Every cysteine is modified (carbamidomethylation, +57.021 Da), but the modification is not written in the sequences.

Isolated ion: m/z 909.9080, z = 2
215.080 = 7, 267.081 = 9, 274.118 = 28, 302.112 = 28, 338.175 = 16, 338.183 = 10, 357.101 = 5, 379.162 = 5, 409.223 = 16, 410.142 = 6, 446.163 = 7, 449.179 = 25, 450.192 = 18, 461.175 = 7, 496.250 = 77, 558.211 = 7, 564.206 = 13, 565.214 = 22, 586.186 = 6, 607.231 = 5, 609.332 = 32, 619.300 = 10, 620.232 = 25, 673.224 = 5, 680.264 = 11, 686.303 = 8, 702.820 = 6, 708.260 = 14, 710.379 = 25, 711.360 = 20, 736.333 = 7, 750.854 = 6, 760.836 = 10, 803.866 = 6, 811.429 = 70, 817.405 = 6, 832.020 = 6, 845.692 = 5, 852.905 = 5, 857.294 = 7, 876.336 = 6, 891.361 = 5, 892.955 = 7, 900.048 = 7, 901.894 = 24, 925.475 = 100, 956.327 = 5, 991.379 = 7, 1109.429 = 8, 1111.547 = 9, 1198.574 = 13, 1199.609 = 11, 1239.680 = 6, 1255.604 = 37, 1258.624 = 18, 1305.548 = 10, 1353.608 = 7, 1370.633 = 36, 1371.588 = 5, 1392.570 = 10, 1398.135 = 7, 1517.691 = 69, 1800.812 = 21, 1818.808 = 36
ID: DWFDGSWNTTLSAYR
Probability: 99%
Next best: none close
Modifications: none
Formula: C83H111N21O26
Mass error: +0.3 ppm
Share of listed intensity explained: 66%
Bonds covered: 12 of 14
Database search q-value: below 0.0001
From protein: Iron complex outermembrane recepter protein (SAMN05444388_104265, A0A1M5MQV2)
Location: 613-627
Observed mass: 1817.801 Da
Residues whose order the peaks leave open: D1-W2, Y14-R15
Explained peaks: 925.475 y8, 496.250 y4, 811.429 y7, 1517.691 y13, 1255.604 y11, 1370.633 y12, 1818.808 prec, 609.332 y5, 274.118 a2, 302.112 b2, 710.379 y6, 449.179 b3, 409.223 y3, 708.260 b6, 564.206 b4, 1198.574 y10, 680.264 a6, 338.183 y2, 1305.548 b11-H2O, 619.300 y11-H2O++, 1392.570 b12-H2O, 1111.547 y9, 1109.429 b9, 446.163 int DGSW, 1353.608 y12-NH3, 876.336 b7-H2O

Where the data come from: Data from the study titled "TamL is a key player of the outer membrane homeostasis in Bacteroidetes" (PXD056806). Source species: Flavobacterium johnsoniae. Experimental condition: medium: CYE medium. The proteins underwent trypsin digestion. Measured on timsTOF Pro.